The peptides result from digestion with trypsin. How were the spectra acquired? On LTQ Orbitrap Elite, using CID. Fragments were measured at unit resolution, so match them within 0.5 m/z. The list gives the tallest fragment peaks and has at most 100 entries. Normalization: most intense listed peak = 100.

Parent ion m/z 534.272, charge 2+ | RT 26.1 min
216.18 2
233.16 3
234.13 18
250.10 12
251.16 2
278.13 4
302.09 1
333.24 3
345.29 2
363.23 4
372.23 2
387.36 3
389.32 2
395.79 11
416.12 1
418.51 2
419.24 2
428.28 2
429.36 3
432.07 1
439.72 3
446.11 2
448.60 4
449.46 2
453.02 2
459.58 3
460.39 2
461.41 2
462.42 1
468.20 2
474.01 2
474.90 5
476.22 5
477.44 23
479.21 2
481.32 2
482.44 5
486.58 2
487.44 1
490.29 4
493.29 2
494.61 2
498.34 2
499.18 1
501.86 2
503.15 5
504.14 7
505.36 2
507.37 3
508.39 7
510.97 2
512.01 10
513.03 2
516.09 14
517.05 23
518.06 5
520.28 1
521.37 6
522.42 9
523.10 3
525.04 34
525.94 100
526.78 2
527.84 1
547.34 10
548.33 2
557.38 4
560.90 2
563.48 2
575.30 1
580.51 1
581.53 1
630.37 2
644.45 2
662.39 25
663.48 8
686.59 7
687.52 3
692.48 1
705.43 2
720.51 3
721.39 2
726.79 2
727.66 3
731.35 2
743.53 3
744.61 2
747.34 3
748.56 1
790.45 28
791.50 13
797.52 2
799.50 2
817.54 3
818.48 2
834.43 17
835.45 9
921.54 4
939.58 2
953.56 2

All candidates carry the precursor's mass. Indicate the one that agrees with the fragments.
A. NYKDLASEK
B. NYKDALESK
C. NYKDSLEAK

Answer: B

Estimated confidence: 0.99
Fragment ions:
216.18 y2-H2O
234.13 y2
250.10 a2
278.13 b2
345.29 y3-H2O
363.23 y3
395.79 y7(2+)
476.22 y4
477.44 y8(2+)
493.29 a4
504.14 b4-NH3
521.37 b4
525.04 precursor-H2O(2+)
547.34 y5
548.33 y5 isotope
662.39 y6
663.48 y6 isotope
705.43 b6
790.45 y7
791.50 y7 isotope
834.43 b7
835.45 b7 isotope
921.54 b8
953.56 y8